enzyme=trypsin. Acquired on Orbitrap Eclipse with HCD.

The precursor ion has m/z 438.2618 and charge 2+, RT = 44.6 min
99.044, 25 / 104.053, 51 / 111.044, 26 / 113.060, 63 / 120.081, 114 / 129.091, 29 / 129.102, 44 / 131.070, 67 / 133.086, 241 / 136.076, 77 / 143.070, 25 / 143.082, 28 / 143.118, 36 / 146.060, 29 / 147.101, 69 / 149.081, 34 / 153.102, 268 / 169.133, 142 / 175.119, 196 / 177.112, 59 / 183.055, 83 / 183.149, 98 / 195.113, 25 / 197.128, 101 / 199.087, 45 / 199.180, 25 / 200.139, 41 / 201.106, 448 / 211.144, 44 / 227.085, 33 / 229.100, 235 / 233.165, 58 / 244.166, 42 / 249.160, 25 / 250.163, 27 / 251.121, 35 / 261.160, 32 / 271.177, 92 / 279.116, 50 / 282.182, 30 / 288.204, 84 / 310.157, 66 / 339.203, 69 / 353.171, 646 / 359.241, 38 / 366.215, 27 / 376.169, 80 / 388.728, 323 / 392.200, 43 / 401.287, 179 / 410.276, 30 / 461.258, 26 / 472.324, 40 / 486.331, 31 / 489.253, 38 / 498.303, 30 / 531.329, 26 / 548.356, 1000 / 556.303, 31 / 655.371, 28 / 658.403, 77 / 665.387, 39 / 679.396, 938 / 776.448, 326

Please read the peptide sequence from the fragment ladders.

Converting the precursor at m/z 438.2618 (2+) to neutral mass gives 874.509 Da.

The y-ion series, read from the C-terminus, with a start of 19.018 (water plus a proton):
y1 175.119: +156.101 = R
y2 288.204: +113.085 = L/I
y3 401.287: +113.083 = L/I
y4 548.356: +147.069 = F
y5 679.396: +131.040 = M
y6 776.448: +97.052 = P
From the final y ion to the full peptide (MH+): 99.07 = V

VPMFIIR is the matched peptide, and its calculated mass is 874.510 Da. The masses do not tell L from I, so that choice is not read from the ladders.

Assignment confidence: 0.99
Fragment matches: 548.356 is y4 | 679.396 is y5 | 201.106 is internal-PM-CO | 776.448 is y6 | 388.728 is y6²⁺ | 229.100 is internal-PM | 175.119 is y1 | 401.287 is y3 | 169.133 is a2 | 120.081 is imm(F) | 197.128 is b2 | 271.177 is y2-NH3 | 288.204 is y2 | 376.169 is internal-PMF | 310.157 is b3-H2O | 233.165 is internal-FI-CO | 104.053 is imm(M) | 279.116 is internal-MF | 392.200 is internal-MFI | 489.253 is internal-PMFI | 251.121 is internal-MF-CO | 261.160 is internal-FI | 531.329 is y4-NH3